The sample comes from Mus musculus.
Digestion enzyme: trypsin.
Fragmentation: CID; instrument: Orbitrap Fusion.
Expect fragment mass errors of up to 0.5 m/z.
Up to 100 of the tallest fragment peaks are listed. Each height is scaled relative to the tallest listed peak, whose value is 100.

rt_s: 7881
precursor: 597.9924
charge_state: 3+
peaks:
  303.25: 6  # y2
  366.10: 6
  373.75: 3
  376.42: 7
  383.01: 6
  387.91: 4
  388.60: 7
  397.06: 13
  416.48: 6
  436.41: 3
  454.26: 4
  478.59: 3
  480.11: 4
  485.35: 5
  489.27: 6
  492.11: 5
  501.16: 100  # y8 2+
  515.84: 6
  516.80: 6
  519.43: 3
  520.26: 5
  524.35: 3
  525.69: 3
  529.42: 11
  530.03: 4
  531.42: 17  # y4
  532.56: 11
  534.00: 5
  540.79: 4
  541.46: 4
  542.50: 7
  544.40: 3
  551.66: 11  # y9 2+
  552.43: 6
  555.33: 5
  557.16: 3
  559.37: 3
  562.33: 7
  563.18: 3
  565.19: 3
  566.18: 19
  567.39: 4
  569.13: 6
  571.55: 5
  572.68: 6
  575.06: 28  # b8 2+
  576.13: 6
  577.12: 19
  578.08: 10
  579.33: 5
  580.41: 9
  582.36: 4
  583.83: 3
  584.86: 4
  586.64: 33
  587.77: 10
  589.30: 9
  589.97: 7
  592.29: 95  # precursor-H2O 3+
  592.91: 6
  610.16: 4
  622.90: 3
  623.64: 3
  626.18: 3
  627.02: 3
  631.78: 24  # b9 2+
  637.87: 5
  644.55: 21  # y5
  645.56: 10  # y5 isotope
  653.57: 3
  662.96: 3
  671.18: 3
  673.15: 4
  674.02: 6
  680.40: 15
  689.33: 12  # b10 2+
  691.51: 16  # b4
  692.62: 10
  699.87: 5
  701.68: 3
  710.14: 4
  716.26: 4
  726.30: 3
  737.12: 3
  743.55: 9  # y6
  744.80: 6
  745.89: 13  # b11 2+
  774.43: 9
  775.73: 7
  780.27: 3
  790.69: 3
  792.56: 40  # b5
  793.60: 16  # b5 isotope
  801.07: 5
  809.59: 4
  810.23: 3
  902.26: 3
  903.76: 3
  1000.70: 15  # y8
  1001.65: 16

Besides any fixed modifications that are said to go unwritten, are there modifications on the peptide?
Yes. Reportable: a TMT 6/10/11-plex tag on the N-terminus and carbamidomethylation on C7.

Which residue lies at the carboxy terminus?
That is arginine (R).

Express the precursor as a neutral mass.
1790.955 Da. Working: subtract the proton mass 1.00728 from the m/z, then multiply by 3.

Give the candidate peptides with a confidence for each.
(tmt)-SLFNTPC(cam)VLDLQR (prob. 99%)

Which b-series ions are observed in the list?
b4, b5, b8, b9, b10 and b11.

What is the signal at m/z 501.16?
The annotation at m/z 501.16 is y8 2+, which stands for the last 8 residues (PCVLDLQR), charge 2+.